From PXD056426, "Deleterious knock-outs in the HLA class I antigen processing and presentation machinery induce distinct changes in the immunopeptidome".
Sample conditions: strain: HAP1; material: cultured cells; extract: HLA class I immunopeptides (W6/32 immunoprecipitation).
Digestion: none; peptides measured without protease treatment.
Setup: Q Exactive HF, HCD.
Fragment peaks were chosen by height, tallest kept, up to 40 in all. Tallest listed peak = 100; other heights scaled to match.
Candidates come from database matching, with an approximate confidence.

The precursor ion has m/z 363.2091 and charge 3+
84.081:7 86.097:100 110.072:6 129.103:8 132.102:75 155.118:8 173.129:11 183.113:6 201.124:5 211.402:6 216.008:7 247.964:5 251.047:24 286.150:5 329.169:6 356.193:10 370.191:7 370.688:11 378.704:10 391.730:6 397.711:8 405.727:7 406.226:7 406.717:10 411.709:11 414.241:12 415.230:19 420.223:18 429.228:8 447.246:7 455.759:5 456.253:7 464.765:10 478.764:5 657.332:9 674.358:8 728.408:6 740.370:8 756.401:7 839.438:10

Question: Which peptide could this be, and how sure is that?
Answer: REKENVTVL
Posterior probability: 99%

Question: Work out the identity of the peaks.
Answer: 132.10 = y_1; 286.15 = b_2; 414.24 = b_3; 657.33 = b_5; 329.17 = b_5²⁺; 756.40 = b_6; 378.70 = b_6²⁺; 429.23 = b_7²⁺; 478.76 = b_8²⁺; 370.19 = b_6-NH3²⁺; 839.44 = b_7-H2O; 420.22 = b_7-H2O²⁺; 728.41 = a_6; 173.13 = internal-VT-CO; 183.11 = internal-VT-H2O; 201.12 = internal-VT; 84.08 = imm K-NH3; 86.10 = imm L/I

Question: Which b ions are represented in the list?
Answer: b2, b3, b5, b6, b7 and b8.

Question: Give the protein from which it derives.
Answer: Condensin-2 complex subunit G2 (NCAPG2, Q86XI2), residues 599 to 607.

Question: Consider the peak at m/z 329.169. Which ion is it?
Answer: That peak, m/z 329.169, is b_5²⁺: the first 5 residues (REKEN), charge 2+.